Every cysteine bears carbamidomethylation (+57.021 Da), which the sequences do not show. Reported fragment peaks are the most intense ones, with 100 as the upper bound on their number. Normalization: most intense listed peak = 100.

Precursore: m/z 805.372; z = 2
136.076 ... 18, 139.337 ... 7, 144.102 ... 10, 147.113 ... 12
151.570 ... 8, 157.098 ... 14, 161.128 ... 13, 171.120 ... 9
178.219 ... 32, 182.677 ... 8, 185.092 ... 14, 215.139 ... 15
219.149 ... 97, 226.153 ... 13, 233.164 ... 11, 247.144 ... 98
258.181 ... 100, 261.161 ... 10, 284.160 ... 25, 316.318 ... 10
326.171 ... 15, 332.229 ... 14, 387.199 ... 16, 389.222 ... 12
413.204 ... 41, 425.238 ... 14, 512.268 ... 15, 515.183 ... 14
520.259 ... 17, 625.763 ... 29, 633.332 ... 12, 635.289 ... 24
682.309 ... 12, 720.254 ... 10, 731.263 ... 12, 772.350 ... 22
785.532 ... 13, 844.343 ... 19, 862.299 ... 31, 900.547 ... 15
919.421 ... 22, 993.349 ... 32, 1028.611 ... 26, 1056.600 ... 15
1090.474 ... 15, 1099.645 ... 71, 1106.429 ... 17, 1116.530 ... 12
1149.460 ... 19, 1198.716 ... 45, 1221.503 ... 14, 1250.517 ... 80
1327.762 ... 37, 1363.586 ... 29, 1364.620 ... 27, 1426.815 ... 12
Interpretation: unidentified

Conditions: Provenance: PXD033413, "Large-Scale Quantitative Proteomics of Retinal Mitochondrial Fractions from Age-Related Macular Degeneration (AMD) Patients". The sample was prepared from Homo sapiens. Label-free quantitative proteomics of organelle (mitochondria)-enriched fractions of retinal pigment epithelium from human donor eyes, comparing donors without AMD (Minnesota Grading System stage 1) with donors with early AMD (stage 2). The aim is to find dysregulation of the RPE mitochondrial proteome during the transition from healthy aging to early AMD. The sample: material: retinal pigment epithelium, organelle-enriched fraction; clinical group: early AMD (Minnesota Grading System stage 2). Proteins were cut into peptides with trypsin. For these measurements the instrument was Orbitrap Fusion Lumos.